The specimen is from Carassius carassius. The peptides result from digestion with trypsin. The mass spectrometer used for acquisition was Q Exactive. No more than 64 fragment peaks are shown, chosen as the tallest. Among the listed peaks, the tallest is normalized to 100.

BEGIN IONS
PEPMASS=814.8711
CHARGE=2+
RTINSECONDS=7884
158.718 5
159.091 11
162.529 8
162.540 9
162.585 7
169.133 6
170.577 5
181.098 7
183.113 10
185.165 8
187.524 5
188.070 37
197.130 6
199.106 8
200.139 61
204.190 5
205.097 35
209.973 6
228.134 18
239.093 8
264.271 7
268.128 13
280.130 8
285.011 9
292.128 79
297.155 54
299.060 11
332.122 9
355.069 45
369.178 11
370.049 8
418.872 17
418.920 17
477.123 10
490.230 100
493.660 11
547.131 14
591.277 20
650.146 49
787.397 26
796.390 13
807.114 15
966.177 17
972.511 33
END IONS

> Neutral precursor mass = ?
With 1.00728 as the proton mass, (m/z − 1.00728) × 2 = 1627.728 Da.

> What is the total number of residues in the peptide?
Residues: 14.

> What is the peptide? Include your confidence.
NIS(+79.97)FDGKPVTPTSW (99%)

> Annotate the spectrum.
Imm-W (159.091), int PV-CO (169.133), int TP-H2O (181.098), int PV (197.130), int TP (199.106), a2+ (200.139), y1+ (205.097), b2+ (228.134), y2+ (292.128), b3-H3PO4+ (297.155), y4+ (490.230), y5+ (591.277), y7+ (787.397), y9+ (972.511)

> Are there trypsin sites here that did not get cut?
Zero missed sites.

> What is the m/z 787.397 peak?
m/z 787.397 is assigned as y7+, that is, the last 7 residues (PVTPTSW), charge 1+.

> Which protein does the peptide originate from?
Coiled-coil domain-containing protein 136-like (LOC113067180, A0A6P6MFE9, Carassius auratus), residues 280 to 293; the same sequence is also encoded elsewhere (other genes: 1).